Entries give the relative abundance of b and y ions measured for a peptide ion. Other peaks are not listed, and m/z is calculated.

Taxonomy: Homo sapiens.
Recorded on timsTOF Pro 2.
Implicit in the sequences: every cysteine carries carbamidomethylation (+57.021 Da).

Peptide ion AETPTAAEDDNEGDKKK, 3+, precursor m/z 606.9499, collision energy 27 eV
<pre>
575.351,812 = y5
589.270,323 = y10^2
624.789,848 = y11^2
660.307,848 = y12^2
710.831,639 = y13^2
759.358,481 = y14^2
809.881,999 = y15^2
818.437,316 = y7
933.464,668 = y8
</pre>

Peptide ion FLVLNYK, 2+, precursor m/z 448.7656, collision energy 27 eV
<pre>
310.176,617 = y2
360.228,999 = b3
424.219,859 = y3
537.303,439 = y4
636.372,630 = y5
749.456,980 = y6
</pre>

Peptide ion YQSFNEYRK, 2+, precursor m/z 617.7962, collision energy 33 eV
<pre>
292.129,463 = b2
466.277,673 = y3
595.320,470 = y4
709.363,760 = y5
769.315,615 = b6
856.431,232 = y6
943.463,999 = y7
1071.522,528 = y8
</pre>

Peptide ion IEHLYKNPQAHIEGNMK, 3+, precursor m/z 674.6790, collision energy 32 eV
<pre>
380.193,545 = b3
449.218,971 = y4
493.277,999 = b4
578.260,808 = y5
691.344,588 = y6
765.380,914 = y13^2
899.440,581 = y8
1124.552,673 = y10
</pre>

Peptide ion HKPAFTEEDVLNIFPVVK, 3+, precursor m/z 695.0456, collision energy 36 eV
<pre>
406.208,999 = b7^2
442.302,879 = y4
528.243,861 = b9^2
577.777,522 = b10^2
589.371,465 = y5
702.455,488 = y6
811.410,729 = b7
816.498,500 = y7
919.478,947 = b16^2
929.582,781 = y8
1028.650,436 = y9
1055.479,534 = b9
1143.677,224 = y10
1154.548,356 = b10
</pre>

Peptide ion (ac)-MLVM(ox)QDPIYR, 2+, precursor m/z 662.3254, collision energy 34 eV
<pre>
386.211,633 = b3
548.319,797 = y4
661.305,579 = b5
663.346,999 = y5
938.440,677 = y7
1037.508,792 = y8
</pre>

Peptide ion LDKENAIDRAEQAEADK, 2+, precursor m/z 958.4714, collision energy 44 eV
<pre>
333.177,840 = y3
462.219,999 = y4
486.256,717 = b4
600.299,799 = b5
899.447,737 = b8
1017.496,469 = y9
1126.585,324 = b10
1430.687,620 = y13
</pre>

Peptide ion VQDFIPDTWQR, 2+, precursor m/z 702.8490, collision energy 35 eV
<pre>
343.161,468 = b3
603.314,963 = b5
802.384,999 = y6
915.468,545 = y7
1062.537,269 = y8
</pre>

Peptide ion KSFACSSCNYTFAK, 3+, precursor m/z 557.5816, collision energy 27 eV
<pre>
372.190,726 = y6^2
466.266,999 = y4
521.708,705 = b9^2
539.237,675 = y9^2
629.329,469 = y5
743.372,613 = y6
928.365,221 = b8
</pre>

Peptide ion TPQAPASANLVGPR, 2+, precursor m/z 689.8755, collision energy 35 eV
<pre>
327.166,536 = b3
329.193,555 = y3
398.203,999 = b4
495.256,655 = b5
541.346,527 = y5
566.293,752 = b6
655.389,628 = y6
813.458,445 = y8
838.405,225 = b9
884.495,289 = y9
981.548,926 = y10
1052.585,440 = y11
1180.643,440 = y12
</pre>

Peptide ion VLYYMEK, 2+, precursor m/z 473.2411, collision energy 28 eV
<pre>
213.160,552 = b2
407.196,509 = y3
570.259,999 = y4
733.323,233 = y5
846.407,961 = y6
</pre>

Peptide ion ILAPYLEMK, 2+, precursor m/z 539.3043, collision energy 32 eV
<pre>
227.175,446 = b2
298.213,323 = b3
407.196,349 = y3
520.280,451 = y4
558.329,208 = b5
683.343,544 = y5
780.396,799 = y6
851.433,999 = y7
964.517,400 = y8
</pre>

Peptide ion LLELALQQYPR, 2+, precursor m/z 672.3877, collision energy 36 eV
<pre>
356.218,211 = b3
435.235,861 = y3
691.352,192 = y5
804.436,440 = y6
875.473,980 = y7
988.557,788 = y8
1117.600,999 = y9
</pre>

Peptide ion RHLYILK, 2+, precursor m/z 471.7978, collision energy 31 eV
<pre>
294.167,855 = b2
570.315,878 = b4
649.428,999 = y5
683.399,681 = b5
796.483,704 = b6
</pre>